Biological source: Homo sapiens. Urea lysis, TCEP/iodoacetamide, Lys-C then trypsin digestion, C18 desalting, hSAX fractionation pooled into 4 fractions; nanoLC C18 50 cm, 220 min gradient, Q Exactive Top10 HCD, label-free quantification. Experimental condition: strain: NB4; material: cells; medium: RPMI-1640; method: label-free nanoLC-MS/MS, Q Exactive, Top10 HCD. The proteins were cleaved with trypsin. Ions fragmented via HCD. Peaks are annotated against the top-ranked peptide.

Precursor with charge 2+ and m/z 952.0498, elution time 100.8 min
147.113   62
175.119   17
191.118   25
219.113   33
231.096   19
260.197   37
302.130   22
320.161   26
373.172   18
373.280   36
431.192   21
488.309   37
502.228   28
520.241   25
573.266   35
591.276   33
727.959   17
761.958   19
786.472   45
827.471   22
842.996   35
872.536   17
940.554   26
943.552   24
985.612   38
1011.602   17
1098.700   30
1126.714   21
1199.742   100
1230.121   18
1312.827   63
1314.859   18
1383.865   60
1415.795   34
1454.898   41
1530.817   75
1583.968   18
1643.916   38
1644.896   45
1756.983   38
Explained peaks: y1 (147.113) | y2 (260.197) | y3 (373.280) | y4 (488.309) | y7 (872.536) | y8 (985.612) | y9 (1098.700) | y10 (1199.742) | y11 (1312.827) | y12 (1383.865) | y13 (1454.898) | y13²⁺ (727.959) | y15²⁺ (842.996) | b2 (219.113) | b3 (320.161) | b5 (520.241) | b6 (591.276) | b13 (1415.795) | b14 (1530.817) | b15 (1643.916) | b16 (1756.983) | b4-H2O (431.192) | b5-H2O (502.228) | b6-H2O (573.266) | a2 (191.118) | precursor-NH3²⁺ (943.552) | int. TE (231.096) | int. ATEA (373.172)
Rank 1: FATEAAITILRIDDLIK (high)
Precursor error: +1.3 ppm
Bonds covered: 13 of 16
Protein: T-complex protein 1 subunit alpha (TCP1, P17987)
Protein positions: 516-532
Organism: Homo sapiens
Observed mass: 1902.085 Da
Residues whose order the peaks leave open: F1-A2, R11-D13